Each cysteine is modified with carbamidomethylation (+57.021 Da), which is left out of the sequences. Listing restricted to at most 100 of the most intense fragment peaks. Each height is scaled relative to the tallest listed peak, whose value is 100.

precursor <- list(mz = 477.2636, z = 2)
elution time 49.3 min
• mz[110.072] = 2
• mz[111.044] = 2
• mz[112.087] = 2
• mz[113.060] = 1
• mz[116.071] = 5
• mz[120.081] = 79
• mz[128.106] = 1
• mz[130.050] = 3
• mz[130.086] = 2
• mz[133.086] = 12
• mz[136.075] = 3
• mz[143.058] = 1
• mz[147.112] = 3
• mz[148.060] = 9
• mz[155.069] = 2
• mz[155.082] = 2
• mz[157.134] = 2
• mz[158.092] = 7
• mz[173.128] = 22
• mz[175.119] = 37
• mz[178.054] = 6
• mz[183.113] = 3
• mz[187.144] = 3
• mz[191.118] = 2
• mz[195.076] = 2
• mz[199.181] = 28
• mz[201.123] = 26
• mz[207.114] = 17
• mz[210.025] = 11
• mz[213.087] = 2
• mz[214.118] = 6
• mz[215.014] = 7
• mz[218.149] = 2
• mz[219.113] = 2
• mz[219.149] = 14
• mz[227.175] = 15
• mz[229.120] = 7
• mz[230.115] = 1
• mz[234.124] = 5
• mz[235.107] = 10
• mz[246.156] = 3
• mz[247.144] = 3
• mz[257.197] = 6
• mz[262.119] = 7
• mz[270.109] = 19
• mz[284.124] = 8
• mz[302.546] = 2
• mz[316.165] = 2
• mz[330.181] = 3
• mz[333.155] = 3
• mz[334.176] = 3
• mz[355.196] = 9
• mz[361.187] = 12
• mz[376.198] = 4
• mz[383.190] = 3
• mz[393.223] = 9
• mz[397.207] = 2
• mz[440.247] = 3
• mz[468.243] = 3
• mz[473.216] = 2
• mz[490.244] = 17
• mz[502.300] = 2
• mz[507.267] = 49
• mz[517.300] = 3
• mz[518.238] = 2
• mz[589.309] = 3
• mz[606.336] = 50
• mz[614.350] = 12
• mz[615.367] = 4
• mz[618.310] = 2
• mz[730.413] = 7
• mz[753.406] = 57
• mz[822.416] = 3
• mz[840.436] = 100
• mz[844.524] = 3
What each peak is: [(175.119, "y1 +R"), (246.156, "y2 +A"), (393.223, "y3 +F"), (507.267, "y4 +N"), (606.336, "y5 +V"), (753.406, "y6 +F"), (840.436, "y7 +S"), (201.123, "b2 +IS"), (158.092, "y1-NH3"), (376.198, "y3-NH3"), (490.244, "y4-NH3"), (589.309, "y5-NH3"), (183.113, "b2-H2O"), (330.181, "b3-H2O"), (173.128, "a2"), (191.118, "int. FA-CO"), (207.114, "int. SF-CO"), (214.118, "int. VN"), (219.113, "int. FA"), (219.149, "int. FV-CO"), (234.124, "int. NF-CO"), (235.107, "int. SF"), (247.144, "int. FV"), (262.119, "int. NF"), (316.165, "int. SFV-H2O"), (333.155, "int. NFA"), (334.176, "int. SFV"), (361.187, "int. FVN"), (112.087, "R-NH3 immonium"), (120.081, "F immonium")]
Suggested sequence: ISFVNFAR
Estimated probability: 99%
Precursor error: -0.4 ppm
Matched intensity: 71%
Backbone bonds with an ion: 7 of 7
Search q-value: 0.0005
Protein: FACT complex subunit SSRP1 (Ssrp1, Q08943)
Protein's organism: Mus musculus
Observed mass: 952.513 Da
Residues whose order the peaks leave open: none

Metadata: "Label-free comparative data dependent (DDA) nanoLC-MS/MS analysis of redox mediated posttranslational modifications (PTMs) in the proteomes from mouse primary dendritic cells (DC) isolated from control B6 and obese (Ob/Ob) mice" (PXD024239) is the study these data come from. The analysed material came from Mus musculus. Proteins were digested with trypsin. Run on Q Exactive HF.